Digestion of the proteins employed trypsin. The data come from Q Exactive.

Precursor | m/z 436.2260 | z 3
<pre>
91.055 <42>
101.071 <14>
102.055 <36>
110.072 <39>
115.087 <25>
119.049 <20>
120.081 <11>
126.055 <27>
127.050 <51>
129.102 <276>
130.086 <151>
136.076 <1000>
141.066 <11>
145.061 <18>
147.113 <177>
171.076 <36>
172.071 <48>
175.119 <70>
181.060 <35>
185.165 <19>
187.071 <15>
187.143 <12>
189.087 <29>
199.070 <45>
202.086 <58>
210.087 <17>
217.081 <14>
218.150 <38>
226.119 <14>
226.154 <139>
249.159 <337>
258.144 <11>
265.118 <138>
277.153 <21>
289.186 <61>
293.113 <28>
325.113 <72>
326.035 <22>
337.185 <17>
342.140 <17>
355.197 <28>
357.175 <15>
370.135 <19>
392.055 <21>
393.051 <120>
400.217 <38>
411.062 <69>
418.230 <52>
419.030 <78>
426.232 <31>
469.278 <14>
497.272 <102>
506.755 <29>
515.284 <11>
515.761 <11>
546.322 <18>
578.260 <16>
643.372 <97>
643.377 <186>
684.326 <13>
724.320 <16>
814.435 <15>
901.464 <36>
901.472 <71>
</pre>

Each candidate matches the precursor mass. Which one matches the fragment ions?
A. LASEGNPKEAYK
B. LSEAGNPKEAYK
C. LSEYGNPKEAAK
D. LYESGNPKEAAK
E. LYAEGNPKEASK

D; LYESGNPKEAAK. Tally of matched b and y ions: 1 for A, 1 for B, 7 for C, 10 for D and 3 for E.

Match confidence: 0.99
Identified fragments:
y1+ 147.113
y2+ 218.150
y3+ 289.186
y4+ 418.230
y5+ 546.322
y6+ 643.377
y8+ 814.435
y9+ 901.472
y10++ 515.761
b2+ 277.153
y1-H2O+ 129.102
y1-NH3+ 130.086
y4-H2O+ 400.217
y10-H2O++ 506.755
a2+ 249.159
int(SG-H2O) 127.050
int(SG) 145.061
int(GN) 172.071
int(ES-CO) 189.087
int(ES-H2O) 199.070
int(ES) 217.081
int(PK) 226.154
int(KE) 258.144
int(YE-CO) 265.118
int(YE) 293.113
int(PKE-H2O) 337.185
int(PKE) 355.197
int(PKEA) 426.232
int(PKEAA) 497.272
Imm-E 102.055
Imm-Y 136.076